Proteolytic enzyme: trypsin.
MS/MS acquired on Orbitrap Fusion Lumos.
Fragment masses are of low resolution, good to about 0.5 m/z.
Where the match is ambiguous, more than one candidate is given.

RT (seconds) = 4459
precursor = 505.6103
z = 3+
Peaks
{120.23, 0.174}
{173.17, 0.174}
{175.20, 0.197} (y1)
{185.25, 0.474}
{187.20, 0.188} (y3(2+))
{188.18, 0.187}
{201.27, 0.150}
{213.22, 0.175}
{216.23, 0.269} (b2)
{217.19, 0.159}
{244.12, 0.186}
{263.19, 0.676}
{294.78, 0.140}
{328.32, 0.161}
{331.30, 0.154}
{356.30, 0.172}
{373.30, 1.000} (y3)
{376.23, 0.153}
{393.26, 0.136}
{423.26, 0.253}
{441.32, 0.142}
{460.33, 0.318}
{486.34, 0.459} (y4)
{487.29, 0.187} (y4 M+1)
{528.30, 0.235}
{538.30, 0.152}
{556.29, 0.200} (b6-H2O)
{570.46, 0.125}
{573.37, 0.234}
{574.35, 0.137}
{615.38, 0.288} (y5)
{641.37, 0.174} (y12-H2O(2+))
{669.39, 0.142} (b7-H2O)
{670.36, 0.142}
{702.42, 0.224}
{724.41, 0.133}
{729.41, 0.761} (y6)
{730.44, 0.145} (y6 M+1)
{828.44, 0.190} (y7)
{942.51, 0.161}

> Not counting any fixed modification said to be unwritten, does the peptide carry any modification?
None.

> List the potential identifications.
1. NTSISALVNELPTR (confidence 99%)

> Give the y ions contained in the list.
y1, y3, y4, y5, y6 and y7.